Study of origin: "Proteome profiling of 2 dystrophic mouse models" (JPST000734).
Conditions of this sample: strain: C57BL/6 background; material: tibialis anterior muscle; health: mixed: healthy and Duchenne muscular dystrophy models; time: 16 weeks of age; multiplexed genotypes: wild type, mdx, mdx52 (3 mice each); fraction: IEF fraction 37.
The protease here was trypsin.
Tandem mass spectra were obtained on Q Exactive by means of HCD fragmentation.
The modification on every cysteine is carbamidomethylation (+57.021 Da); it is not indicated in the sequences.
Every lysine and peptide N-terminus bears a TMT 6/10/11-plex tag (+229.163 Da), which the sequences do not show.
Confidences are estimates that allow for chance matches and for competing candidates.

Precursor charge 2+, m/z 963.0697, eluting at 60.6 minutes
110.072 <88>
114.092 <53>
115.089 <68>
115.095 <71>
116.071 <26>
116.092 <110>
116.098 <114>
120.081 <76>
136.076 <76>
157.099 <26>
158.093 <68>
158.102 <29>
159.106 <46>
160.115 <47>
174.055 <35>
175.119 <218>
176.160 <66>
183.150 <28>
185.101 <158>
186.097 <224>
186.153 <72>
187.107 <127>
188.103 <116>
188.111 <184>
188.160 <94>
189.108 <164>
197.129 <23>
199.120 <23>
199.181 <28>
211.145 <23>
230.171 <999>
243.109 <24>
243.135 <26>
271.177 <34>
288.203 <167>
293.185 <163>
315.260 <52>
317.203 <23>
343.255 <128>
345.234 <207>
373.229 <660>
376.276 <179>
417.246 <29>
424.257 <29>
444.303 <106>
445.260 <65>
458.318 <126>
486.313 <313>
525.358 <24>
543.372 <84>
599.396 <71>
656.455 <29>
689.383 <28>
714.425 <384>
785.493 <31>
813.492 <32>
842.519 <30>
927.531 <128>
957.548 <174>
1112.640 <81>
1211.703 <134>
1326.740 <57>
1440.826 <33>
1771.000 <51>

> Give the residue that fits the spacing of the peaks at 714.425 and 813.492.
A residue mass of 99.068, that of valine (V), matches the observed gap of 99.067.

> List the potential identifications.
E(+14.02)IIDVGGIQNLIELR
Confidence in the match: high

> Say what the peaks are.
158.093 is y_1-NH3, 175.119 is y_1, 230.171 is cleaved tag, 271.177 is y_2-NH3, 288.203 is y_2, 345.234 is a_1, 373.229 is b_1, 417.246 is y_3, 458.318 is a_2, 486.313 is b_2, 599.396 is b_3, 714.425 is b_4, 785.493 is a_5, 813.492 is b_5, 927.531 is b_7, 1112.640 is y_10, 1211.703 is y_11, 1326.740 is y_12

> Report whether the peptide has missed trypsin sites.
Missed sites: 0.